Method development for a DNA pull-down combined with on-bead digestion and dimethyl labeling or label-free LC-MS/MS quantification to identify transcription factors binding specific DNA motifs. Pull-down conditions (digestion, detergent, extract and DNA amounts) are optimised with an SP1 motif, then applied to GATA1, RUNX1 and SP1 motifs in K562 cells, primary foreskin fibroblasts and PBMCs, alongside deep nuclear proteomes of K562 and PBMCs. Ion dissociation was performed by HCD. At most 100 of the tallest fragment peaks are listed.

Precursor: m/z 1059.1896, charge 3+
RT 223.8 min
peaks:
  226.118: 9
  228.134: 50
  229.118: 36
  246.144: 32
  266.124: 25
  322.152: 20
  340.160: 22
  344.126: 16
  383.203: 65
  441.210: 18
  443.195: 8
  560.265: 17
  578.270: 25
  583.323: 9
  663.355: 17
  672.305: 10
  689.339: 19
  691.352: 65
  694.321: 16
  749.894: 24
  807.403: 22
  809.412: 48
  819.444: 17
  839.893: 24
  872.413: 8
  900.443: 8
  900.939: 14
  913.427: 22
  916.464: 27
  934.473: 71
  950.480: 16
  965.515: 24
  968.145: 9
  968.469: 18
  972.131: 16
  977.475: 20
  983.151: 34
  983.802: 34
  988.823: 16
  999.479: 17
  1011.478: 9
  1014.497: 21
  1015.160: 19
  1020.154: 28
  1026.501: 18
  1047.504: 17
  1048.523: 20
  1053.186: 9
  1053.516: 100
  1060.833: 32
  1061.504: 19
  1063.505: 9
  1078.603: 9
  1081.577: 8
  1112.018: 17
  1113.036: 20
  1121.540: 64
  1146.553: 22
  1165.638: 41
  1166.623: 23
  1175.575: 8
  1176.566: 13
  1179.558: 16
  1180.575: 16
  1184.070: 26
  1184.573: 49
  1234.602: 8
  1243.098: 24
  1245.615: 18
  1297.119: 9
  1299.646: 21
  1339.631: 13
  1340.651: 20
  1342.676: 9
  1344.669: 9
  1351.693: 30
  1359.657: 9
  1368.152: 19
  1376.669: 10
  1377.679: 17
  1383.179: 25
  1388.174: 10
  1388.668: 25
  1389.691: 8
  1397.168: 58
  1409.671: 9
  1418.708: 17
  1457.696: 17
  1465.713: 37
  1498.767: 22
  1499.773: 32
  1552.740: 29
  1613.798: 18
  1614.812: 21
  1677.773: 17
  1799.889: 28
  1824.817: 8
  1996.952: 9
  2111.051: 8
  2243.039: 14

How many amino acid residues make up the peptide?
Number of residues: 26.

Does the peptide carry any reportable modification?
No, none to report.

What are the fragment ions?
246.14: y(2) | 383.20: y(3) | 583.32: y(5) | 809.41: y(7) | 965.52: y(8) | 1078.60: y(9) | 1165.64: y(10) | 1351.69: y(11) | 1498.77: y(12) | 749.89: y(12)++ | 1613.80: y(13) | 807.40: y(13)++ | 1799.89: y(14) | 900.44: y(14)++ | 1121.54: y(18)++ | 1243.10: y(20)++ | 1299.65: y(21)++ | 1368.15: y(22)++ | 1418.71: y(23)++ | 988.82: y(24)+++ | 340.16: b(3) | 441.21: b(4) | 578.27: b(5) | 691.35: b(6) | 819.44: b(7) | 934.47: b(8) | 1146.55: b(10) | 1376.67: b(12) | 1677.77: b(14) | 1824.82: b(15) | 1184.07: b(19)++ | 1297.12: b(21)++ | 1340.65: b(22)++ | 1397.17: b(23)++ | 1465.71: b(24)++ | 228.13: y(2)-H2O | 229.12: y(2)-NH3 | 1113.04: y(18)-NH3++ | 1234.60: y(20)-NH3++ | 1409.67: y(23)-H2O++ | 322.15: b(3)-H2O | 560.27: b(5)-H2O | 916.46: b(8)-H2O | 1014.50: b(9)-NH3 | 1359.66: b(12)-NH3 | 1175.58: b(19)-NH3++ | 1388.17: b(23)-H2O++ | 1388.67: b(23)-NH3++ | 663.36: a(6) | 1053.19: precursor-H2O+++ | 1053.52: precursor-NH3+++ | 226.12: int PQ | 266.12: int HQ | 344.13: int PDM | 443.20: int PDMV | 900.94: y(14)++ isotope | 1184.57: b(19)++ isotope | 1499.77: y(12) isotope | 1614.81: y(13) isotope

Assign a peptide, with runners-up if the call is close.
{"NPQTHLKDPDMVWDFWSLRPESLHQV": "confident"}